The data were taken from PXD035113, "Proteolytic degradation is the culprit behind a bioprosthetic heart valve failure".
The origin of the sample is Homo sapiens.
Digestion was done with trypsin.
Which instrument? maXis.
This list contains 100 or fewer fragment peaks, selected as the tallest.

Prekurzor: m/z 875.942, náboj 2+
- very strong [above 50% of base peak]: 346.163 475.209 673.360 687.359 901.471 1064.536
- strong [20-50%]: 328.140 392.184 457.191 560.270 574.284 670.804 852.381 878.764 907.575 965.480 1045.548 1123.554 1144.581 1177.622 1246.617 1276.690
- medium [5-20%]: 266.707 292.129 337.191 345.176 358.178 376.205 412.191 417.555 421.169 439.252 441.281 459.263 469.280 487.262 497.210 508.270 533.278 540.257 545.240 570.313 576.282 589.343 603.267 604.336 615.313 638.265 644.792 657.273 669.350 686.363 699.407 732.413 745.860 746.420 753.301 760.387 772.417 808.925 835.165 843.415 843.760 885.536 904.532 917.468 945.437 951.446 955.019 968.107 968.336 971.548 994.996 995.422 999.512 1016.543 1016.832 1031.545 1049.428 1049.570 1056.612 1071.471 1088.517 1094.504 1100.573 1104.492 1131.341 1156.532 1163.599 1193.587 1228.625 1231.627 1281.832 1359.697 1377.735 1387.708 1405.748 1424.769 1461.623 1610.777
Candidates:
#1 EYVLPSFEVIVEPTE 0.99
Formula: C82H123N15O27
Calculated mass: 1749.8713 Da
Share of listed intensity explained: 36%
Bonds covered: 6 of 14
Protein's organism: Homo sapiens
Peak annotations: 346.163 [y3 +PTE] | 475.209 [y4 +E] | 687.359 [y6 +IV] | 1246.617 [y11] | 392.184 [b3 +EYV] | 1064.536 [b9] | 1177.622 [b10 +I] | 1276.690 [b11 +V] | 1405.748 [b12 +E] | 457.191 [y4-H2O] | 669.350 [y6-H2O] | 1228.625 [y11-H2O] | 487.262 [b4-H2O] | 1387.708 [b12-H2O] | 1377.735 [a12] | 673.360 [internal PSFEVI]